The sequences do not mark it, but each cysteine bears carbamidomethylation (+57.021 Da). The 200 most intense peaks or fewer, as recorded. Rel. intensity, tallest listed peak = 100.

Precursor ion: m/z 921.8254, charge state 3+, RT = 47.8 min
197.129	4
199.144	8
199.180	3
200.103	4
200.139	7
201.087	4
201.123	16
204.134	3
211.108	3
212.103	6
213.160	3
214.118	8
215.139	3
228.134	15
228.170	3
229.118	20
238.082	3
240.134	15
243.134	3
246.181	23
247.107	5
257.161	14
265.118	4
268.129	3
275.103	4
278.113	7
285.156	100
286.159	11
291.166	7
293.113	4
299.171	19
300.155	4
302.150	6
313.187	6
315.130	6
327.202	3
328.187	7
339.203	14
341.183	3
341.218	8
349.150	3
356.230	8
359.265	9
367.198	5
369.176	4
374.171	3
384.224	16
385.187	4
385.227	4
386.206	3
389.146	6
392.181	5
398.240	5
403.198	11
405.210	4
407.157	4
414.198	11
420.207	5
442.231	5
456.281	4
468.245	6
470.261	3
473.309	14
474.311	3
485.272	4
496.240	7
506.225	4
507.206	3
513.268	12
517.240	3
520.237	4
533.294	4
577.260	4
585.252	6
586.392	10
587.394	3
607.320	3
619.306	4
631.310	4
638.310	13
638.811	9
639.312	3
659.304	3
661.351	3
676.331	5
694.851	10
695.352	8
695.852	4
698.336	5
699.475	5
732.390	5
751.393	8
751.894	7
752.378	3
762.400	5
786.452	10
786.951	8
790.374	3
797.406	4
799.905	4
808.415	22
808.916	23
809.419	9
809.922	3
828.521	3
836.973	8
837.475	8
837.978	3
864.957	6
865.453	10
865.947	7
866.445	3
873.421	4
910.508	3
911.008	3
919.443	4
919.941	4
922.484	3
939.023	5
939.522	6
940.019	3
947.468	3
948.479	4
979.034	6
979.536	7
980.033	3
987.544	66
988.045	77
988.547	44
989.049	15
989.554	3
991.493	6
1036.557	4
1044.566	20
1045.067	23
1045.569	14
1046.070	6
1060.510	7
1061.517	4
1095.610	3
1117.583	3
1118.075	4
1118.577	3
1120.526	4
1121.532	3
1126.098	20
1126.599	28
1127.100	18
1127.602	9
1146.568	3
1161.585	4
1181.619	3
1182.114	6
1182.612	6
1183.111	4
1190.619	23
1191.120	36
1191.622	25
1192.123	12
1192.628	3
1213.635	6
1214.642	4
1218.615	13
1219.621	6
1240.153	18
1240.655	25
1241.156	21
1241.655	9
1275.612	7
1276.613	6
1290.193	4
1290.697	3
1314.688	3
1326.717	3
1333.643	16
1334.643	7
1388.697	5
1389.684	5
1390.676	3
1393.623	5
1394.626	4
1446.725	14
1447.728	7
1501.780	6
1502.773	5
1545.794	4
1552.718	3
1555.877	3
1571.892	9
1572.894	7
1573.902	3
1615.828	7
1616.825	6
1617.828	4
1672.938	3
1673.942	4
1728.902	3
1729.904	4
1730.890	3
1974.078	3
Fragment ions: {"285.156": "b3", "988.045": "y17(2+) 13C", "987.544": "y17(2+)", "988.547": "y17(2+) 13C2", "1191.120": "y20(2+) 13C", "1126.599": "y19(2+) 13C", "1240.655": "y21(2+) 13C", "1191.622": "y20(2+) 13C2", "1190.619": "y20(2+)", "1045.067": "y18(2+) 13C", "246.181": "y2", "1241.156": "y21(2+) 13C2", "1044.566": "y18(2+)", "1126.098": "y19(2+)", "229.118": "internal VE", "1240.153": "y21(2+)", "1127.100": "y19(2+) 13C2", "201.123": "internal VE-CO", "384.224": "b4", "228.134": "internal LN", "989.049": "y17(2+) 13C3", "257.161": "a3", "473.309": "y4", "1045.569": "y18(2+) 13C2", "1192.123": "y20(2+) 13C3", "513.268": "b5", "286.159": "b3 13C", "403.198": "internal PGFT", "586.392": "y5", "786.452": "y13(2+)", "1241.655": "y21(2+) 13C3", "359.265": "y3", "1571.892": "y13", "1127.602": "y19(2+) 13C3", "341.218": "internal ILN", "786.951": "y13(2+) 13C", "199.144": "internal VV", "837.475": "y14(2+) 13C", "836.973": "y14(2+)", "214.118": "internal NV", "356.230": "a4", "1572.894": "y13 13C", "200.139": "internal LN-CO", "278.113": "internal YN", "328.187": "internal VVE", "979.536": "y17-NH3(2+) 13C", "496.240": "b5-NH3", "939.522": "y16(2+) 13C", "979.034": "y17-NH3(2+)", "302.150": "internal PGF", "1046.070": "y18(2+) 13C3", "1182.612": "y20-NH3(2+) 13C", "1182.114": "y20-NH3(2+)", "212.103": "internal NP", "313.187": "internal NVV", "389.146": "internal EYN-H2O", "939.023": "y16(2+)", "676.331": "b6", "392.181": "internal VEY", "699.475": "y6", "367.198": "b4-NH3", "442.231": "internal NVVE", "275.103": "internal EY-H2O", "485.272": "a5", "407.157": "internal EYN", "1183.111": "y20-NH3(2+) 13C2", "506.225": "internal VEYN", "265.118": "internal EY-CO", "293.113": "internal EY", "456.281": "y4-NH3", "1673.942": "y14 13C", "1118.075": "y19-NH3(2+) 13C", "385.227": "b4 13C", "1573.902": "y13 13C2", "980.033": "y17-NH3(2+) 13C2", "243.134": "internal EI", "1117.583": "y19-NH3(2+)", "228.170": "y2-H2O", "659.304": "b6-NH3", "940.019": "y16(2+) 13C2", "1118.577": "y19-NH3(2+) 13C2", "268.129": "b3-NH3", "215.139": "internal EI-CO", "1672.938": "y14", "213.160": "internal IV", "1181.619": "y20-H2O(2+)", "911.008": "y15(2+) 13C", "837.978": "y14(2+) 13C2", "1974.078": "y17", "828.521": "y7", "790.374": "b7", "474.311": "y4 13C", "470.261": "internal EILN", "587.394": "y5 13C", "327.202": "internal NIV", "910.508": "y15(2+)", "374.171": "internal VEY-H2O", "211.108": "internal VE-H2O"}
Candidates, best first:
1. ANVVEYNPGFTPNNRYVEILNIVK: 99%
Modifications: none
Formula: C126H195N33O37
Theoretical neutral mass: 2762.4392 Da
Intensity explained: 65%
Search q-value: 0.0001
Species: Roseburia intestinalis
Measured neutral mass: 2762.454 Da
Probably co-isolated: VAQVLDGGLCVIVDETR, charge 2, m/z 922.49; its peaks: b3 299.171, b4 398.240, y3 405.210, y4 520.237, y5 619.306, y6 732.390, y8 991.493, y11 1218.615, y12 1333.643, y13 1446.725, y14 1545.794

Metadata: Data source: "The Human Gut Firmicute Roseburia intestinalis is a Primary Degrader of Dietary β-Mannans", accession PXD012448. Source species: Roseburia intestinalis L1-82. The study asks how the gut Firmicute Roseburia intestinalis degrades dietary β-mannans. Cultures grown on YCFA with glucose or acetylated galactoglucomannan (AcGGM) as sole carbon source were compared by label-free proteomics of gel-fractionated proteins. Conditions of this sample: strain: L1-82; genome: PRJNA30005; medium: YCFA with 0.5% glucose; time: mid-exponential phase. The proteins were cleaved with trypsin. MS/MS on Q Exactive, fragmentation by HCD.